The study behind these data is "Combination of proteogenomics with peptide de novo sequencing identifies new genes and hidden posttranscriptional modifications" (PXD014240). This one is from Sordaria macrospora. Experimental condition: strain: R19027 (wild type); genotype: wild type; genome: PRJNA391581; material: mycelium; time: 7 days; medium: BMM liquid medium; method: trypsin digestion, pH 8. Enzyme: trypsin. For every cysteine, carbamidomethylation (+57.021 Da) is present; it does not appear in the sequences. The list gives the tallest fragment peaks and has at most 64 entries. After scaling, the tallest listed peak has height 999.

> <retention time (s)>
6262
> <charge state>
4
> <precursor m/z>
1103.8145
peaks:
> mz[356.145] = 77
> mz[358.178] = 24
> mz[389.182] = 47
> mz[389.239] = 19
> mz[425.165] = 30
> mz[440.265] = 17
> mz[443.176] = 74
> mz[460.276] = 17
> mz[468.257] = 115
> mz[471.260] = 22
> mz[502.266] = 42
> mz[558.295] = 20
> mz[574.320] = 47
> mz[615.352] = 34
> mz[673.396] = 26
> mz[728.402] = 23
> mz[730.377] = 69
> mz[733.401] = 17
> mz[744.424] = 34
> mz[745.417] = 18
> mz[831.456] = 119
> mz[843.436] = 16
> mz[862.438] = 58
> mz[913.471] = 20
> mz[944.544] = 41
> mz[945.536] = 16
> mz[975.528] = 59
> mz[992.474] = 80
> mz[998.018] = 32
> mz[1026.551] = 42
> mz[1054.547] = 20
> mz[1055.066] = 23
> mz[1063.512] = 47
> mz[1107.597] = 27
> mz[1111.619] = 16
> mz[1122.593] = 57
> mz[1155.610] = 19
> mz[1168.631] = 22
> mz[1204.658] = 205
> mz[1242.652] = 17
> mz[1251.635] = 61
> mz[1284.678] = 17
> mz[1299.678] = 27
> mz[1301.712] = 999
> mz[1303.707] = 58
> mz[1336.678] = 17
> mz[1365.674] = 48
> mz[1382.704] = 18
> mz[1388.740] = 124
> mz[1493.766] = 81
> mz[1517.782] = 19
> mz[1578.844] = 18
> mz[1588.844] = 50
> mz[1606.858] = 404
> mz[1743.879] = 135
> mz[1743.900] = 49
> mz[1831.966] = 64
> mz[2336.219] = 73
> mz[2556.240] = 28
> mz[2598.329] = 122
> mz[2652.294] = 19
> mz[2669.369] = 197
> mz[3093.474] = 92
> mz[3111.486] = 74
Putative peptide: DRPVPPAELFENKIPQYLLDFDAPEESPPYLSAVNAIEK (prob. 99%)
PTMs: none
Molecular formula: C203H307N47O63
Calculated monoisotopic mass: 4411.2264 Da
Explained intensity: 87%
Protein match: Association with the SNF1 complex (ASC) domain-containing protein (SMACR_02677, A0A8S9A2K6)
Residues: 361-399
Protein's organism: Sordaria macrospora
Observed mass: 4411.229 Da
Stretches of unproven order: D1-V4, P5-A7, P15-Q16, L19-D20, F21-D22, P24-E25, I37-K39
Explained peaks: y3 at 389.239, y4 at 460.276, y5 at 574.320, y6 at 673.396, y7 at 744.424, y8 at 831.456, y9 at 944.544, y10 at 1107.597, y11 at 1204.658, y12 at 1301.712, y13 at 1388.740, y14 at 1517.782, y16 at 1743.879, b4 at 468.257, b7 at 733.401, b8 at 862.438, b9 at 975.528, b10 at 1122.593, b11 at 1251.635, b12 at 1365.674, b13 at 1493.766, b14 at 1606.858, b16 at 1831.966, b17++ at 998.018, b18++ at 1054.547, b20 at 2336.219, b20++ at 1168.631, b22 at 2598.329, b22++ at 1299.678, b23 at 2669.369, b27 at 3111.486, y12-NH3 at 1284.678, b14-H2O at 1588.844, b23-NH3 at 2652.294, b27-H2O at 3093.474, internal PEE at 356.145, internal PPY at 358.178, internal PQY at 389.182, internal PEES at 443.176, internal PPYL at 471.260, internal IPQY at 502.266, internal PAELF at 558.295, internal PQYLL at 615.352, internal PQYLLD at 730.377